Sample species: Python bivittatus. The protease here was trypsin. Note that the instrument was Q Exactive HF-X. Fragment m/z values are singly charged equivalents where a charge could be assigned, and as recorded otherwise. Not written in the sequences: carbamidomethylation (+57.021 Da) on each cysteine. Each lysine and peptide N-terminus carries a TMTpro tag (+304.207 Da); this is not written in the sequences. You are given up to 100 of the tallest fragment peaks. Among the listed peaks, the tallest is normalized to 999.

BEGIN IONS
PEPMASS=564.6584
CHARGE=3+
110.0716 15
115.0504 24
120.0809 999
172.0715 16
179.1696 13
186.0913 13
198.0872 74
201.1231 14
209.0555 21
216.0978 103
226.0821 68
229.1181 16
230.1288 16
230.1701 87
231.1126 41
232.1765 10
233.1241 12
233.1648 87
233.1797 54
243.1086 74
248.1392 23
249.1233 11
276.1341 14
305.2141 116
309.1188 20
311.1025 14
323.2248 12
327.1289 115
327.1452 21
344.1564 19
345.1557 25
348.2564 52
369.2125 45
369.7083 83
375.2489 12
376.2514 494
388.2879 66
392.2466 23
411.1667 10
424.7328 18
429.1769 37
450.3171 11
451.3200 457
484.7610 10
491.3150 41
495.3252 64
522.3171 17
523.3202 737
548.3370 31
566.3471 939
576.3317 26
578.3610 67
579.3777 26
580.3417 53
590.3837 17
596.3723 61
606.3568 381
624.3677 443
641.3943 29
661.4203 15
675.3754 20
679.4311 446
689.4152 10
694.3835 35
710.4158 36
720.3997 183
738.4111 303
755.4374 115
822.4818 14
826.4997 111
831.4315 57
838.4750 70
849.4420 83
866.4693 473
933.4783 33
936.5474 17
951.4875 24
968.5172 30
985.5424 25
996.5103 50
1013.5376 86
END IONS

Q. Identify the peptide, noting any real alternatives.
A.
  AFTNQFIDK, probability 99%

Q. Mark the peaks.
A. 451.3200 = y1+; 566.3471 = y2+; 679.4311 = y3+; 826.4997 = y4+; 376.2514 = b1+; 523.3202 = b2+; 624.3677 = b3+; 738.4111 = b4+; 866.4693 = b5+; 1013.5376 = b6+; 548.3370 = y2-H2O+; 661.4203 = y3-H2O+; 936.5474 = y5-H2O+; 606.3568 = b3-H2O+; 720.3997 = b4-H2O+; 849.4420 = b5-NH3+; 996.5103 = b6-NH3+; 348.2564 = a1+; 495.3252 = a2+; 596.3723 = a3+; 710.4158 = a4+; 838.4750 = a5+; 985.5424 = a6+; 198.0872 = internal-TN-H2O; 201.1231 = internal-ID-CO; 216.0978 = internal-TN; 229.1181 = internal-ID; 231.1126 = internal-FT-H2O; 243.1086 = internal-NQ; 248.1392 = internal-QF-CO; 249.1233 = internal-FT; 276.1341 = internal-QF; 344.1564 = internal-TNQ; 120.0809 = imm. F; 305.2141 = intact tag